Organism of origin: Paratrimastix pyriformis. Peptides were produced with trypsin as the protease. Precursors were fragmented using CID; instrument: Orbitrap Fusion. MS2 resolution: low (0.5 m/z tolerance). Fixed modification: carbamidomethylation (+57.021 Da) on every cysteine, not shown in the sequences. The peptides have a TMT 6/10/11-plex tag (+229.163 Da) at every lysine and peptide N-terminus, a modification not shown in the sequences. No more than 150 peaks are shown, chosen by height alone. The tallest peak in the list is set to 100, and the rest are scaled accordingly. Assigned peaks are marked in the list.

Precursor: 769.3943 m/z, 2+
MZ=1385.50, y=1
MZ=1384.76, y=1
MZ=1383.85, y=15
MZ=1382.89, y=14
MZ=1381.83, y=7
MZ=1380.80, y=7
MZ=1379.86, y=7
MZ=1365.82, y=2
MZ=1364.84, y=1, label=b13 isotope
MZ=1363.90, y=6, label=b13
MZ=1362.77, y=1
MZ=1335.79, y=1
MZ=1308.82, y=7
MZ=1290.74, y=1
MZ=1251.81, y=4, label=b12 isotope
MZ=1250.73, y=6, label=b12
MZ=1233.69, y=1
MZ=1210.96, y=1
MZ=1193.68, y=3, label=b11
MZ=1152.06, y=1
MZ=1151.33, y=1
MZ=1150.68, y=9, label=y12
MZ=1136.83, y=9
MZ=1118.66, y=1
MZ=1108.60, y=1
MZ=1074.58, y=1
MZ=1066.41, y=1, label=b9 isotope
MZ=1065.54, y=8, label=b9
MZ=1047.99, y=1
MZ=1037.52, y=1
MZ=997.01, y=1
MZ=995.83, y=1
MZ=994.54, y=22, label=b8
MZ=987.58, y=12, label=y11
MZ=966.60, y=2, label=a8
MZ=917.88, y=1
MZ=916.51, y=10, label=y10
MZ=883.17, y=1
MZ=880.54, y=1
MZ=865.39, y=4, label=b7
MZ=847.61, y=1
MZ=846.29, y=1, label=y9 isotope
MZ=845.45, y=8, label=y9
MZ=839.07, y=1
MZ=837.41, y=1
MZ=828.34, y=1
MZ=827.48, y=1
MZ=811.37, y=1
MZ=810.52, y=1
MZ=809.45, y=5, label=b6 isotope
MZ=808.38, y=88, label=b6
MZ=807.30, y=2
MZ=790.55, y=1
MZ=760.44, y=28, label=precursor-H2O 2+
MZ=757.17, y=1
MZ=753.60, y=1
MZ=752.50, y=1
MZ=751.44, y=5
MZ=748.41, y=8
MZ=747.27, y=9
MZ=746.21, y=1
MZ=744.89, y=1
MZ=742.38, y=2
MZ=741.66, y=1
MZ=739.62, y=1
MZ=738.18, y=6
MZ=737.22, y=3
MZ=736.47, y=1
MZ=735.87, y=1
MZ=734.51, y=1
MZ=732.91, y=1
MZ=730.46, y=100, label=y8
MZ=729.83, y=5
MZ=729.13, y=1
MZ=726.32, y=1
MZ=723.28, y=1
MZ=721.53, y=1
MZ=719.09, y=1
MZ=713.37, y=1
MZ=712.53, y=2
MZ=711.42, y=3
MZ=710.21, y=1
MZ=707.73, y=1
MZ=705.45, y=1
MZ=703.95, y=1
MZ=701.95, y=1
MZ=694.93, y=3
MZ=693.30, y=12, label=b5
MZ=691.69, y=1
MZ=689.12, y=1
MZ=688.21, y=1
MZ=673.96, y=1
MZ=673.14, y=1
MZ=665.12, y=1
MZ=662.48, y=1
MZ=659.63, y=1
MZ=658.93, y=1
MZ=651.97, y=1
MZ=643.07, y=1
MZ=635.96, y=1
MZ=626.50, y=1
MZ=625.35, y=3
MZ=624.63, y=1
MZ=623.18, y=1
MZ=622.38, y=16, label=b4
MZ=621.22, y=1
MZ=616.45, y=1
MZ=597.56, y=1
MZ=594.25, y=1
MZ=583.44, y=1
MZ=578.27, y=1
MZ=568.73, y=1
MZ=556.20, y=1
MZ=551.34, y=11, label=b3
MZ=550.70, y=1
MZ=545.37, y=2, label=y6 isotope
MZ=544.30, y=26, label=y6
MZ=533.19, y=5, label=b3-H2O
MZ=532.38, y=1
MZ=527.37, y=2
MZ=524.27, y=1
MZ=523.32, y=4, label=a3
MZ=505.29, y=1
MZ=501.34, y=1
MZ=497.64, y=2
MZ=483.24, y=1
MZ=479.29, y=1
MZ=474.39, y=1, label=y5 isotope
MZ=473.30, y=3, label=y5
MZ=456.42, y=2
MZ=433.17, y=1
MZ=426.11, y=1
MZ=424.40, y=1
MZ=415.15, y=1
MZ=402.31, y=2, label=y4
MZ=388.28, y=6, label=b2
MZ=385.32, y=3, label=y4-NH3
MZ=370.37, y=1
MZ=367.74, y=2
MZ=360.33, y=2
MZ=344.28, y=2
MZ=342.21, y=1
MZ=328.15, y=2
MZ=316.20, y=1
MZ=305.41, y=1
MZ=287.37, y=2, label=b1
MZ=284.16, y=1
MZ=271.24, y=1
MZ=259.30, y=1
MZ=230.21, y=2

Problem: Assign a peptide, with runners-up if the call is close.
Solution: GTYAADGEAAGGLR, probability 99%

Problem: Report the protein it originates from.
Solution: Transcription elongation factor SPT5 (PAPYR_9632, A0ABQ8U7U9), residues 83 to 96.

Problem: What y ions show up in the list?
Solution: y4, y5, y6, y8, y9, y10, y11 and y12.

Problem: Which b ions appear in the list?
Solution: b1, b2, b3, b4, b5, b6, b7, b8, b9, b11, b12 and b13.